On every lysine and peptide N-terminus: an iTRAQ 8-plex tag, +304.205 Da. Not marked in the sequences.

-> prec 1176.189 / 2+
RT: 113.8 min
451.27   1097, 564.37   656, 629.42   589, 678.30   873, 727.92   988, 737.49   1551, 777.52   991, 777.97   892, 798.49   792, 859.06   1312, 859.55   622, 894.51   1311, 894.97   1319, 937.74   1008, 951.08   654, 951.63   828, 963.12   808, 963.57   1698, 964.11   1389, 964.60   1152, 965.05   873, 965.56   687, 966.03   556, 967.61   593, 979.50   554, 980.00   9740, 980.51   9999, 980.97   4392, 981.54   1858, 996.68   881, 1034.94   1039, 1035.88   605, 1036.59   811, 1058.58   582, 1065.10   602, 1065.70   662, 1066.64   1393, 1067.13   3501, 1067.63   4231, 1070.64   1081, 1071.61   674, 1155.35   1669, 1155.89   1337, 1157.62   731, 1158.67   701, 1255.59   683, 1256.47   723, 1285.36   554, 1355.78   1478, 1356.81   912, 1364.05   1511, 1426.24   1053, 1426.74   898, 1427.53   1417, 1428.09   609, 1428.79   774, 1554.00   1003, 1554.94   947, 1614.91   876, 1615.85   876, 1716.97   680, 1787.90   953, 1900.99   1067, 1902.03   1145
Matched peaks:
451.27,y1
564.37,y2
798.49,y4
996.68,y6
1614.91,y12
737.49,b1
937.74,b3
1355.78,b7
727.92,b8 2+
1554.00,b9
777.52,b9 2+
1716.97,b10
859.06,b10 2+
1787.90,b11
894.51,b11 2+
1900.99,b12
951.08,b12 2+
979.50,y6-NH3
1426.74,a8
1356.81,b7 isotope
1554.94,b9 isotope
1615.85,y12 isotope
1902.03,b12 isotope
Ranked matches:
* KTVTAMDVVYALK (99%)
Matched intensity: 26%; Cleavages seen: 8 of 12; Protein match: Histone H4 (H4c2, P62804); Protein positions: 80-92; Species: Rattus norvegicus; Residues whose order the peaks leave open: T2-V3, T4-D7

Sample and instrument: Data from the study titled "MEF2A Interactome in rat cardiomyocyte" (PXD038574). Organism of origin: Rattus norvegicus. Sample conditions: strain: Sprague Dawley; material: primary neonatal cardiomyocytes; treatment: anti-Flag immunoprecipitation; medium: DMEM/F12 with 10% fetal bovine serum; mixed conditions: 3 Flag-MEF2A transfected and 3 non-transfected control IPs. The digesting enzyme was trypsin. The mass spectrometer used was Orbitrap Fusion, with CID as the fragmentation method. Fragments were measured at unit resolution, so match them within 0.5 m/z.